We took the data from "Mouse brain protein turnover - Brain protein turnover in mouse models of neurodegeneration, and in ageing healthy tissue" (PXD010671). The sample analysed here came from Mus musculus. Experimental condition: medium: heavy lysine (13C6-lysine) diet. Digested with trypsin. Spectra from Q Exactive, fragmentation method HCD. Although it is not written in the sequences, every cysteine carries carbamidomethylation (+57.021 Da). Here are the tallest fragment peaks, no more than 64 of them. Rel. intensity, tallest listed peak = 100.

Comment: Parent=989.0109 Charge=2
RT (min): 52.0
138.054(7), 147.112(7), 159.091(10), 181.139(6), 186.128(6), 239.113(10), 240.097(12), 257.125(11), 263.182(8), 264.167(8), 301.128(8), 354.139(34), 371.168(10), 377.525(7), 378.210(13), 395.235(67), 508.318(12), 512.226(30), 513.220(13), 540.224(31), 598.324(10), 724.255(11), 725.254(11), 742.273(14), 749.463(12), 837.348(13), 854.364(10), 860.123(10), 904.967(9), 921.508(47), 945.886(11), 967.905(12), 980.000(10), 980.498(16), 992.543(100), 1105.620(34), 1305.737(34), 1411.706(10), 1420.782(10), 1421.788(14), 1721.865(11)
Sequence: QQNWDSLIAGDQLINQK[Label:13C(6)]
Conf.: 99%
PTMs: a heavy SILAC label on K17
Mass error: +0.7 ppm
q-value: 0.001
Protein's organism: Mus musculus
Measured neutral mass: 1976.007 Da
Order not fixed by the main ion series: S6-L7, G10-D11, Q12-L13, N15-K17
Ion assignments: 159.091 immonium W, 239.113 b2-H2O, 240.097 b2-NH3, 257.125 b2, 263.182 y2-H2O, 264.167 y2-NH3, 301.128 int. NW, 354.139 b3-NH3, 371.168 b3, 378.210 y3-NH3, 395.235 y3, 508.318 y4, 540.224 b4-NH3, 742.273 b6-NH3, 749.463 y6, 921.508 y8, 980.000 prec-H2O(2+), 980.498 prec-NH3(2+), 992.543 y9, 1105.620 y10, 1305.737 y12, 1420.782 y13, 1421.788 y13 isotope